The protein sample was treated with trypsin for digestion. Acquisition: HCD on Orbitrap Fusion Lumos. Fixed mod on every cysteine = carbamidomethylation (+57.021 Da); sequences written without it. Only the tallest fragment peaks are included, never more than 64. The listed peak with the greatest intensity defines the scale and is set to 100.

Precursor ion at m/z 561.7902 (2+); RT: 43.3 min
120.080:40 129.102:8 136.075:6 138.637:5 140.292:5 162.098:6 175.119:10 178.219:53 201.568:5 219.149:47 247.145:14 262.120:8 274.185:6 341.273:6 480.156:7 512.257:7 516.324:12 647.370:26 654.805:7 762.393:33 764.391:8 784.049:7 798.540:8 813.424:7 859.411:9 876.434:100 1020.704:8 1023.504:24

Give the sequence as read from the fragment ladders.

A neutral mass of 1121.566 Da follows from the precursor at m/z 561.7902 with charge 2+.

For the y series, read from the C-terminus and start from water plus a proton (19.018):
y1 175.119: +156.101 = R
y2 274.185: +99.066 = V
y? 516.324: +242.139 = perhaps E + L/I, or K + N (order unknown)
y? 647.370: +131.046 = M
y? 762.393: +115.023 = D
y? 876.434: +114.041 = N
y? 1023.504: +147.070 = F
Whole peptide (MH+) minus the last y ion: 99.07 = V

These steps get as far as VFNDM{242.139}VR, leaving the gaps open.

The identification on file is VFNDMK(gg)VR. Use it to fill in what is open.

Gap 242.139 -> K(gg) (242.138)
Its calculated mass is 1121.565 Da, and the precursor gives 1121.566.

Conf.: confident, 99%
Fragment ions:
mz,ion
175.119,y1
274.185,y2
516.324,y3
647.370,y4
762.393,y5
876.434,y6
1023.504,y7
512.257,y7 2+
247.145,b2
859.411,y6-NH3
219.149,a2
262.120,int(FN)
120.080,immonium F